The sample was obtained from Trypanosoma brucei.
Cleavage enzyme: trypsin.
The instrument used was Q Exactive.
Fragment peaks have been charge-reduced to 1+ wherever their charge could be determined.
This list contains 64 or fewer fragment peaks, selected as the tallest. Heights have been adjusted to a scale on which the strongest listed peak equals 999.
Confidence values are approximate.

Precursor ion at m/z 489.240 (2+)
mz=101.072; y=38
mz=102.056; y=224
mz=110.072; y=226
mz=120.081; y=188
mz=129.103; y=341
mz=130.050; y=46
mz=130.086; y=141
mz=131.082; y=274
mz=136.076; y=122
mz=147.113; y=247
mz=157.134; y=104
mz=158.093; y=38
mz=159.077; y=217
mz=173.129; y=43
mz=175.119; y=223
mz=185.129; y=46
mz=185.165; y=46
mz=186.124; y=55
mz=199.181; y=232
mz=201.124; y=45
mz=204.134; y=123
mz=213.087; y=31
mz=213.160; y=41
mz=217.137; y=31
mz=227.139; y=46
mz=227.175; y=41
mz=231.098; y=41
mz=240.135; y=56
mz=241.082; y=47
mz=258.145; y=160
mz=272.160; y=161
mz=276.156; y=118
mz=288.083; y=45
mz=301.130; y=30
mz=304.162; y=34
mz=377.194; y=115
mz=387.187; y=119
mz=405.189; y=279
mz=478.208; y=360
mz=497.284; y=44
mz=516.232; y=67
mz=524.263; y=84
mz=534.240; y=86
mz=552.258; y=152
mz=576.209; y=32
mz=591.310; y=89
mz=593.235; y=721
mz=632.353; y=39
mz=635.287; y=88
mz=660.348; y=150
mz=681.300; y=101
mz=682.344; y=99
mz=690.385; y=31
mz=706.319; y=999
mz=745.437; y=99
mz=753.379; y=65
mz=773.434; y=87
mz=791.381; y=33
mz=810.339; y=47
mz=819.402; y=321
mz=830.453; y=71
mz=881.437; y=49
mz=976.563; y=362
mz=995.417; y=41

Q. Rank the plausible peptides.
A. {"SAIIDC[Propionamide]ER": "90%"}

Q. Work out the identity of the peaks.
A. 102.056 [Imm-E], 131.082 [a_2+], 158.093 [y_1-NH3+], 159.077 [b_2+], 175.119 [y_1+], 272.160 [b_3+], 304.162 [y_2+], 478.208 [y_3+], 576.209 [y_4-NH3+], 593.235 [y_4+], 706.319 [y_5+], 819.402 [y_6+]

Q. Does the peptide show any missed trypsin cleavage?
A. None present.

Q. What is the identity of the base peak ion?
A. The signal at m/z 706.319 corresponds to y_5+, namely the last 5 residues (IDCER), charge 1+.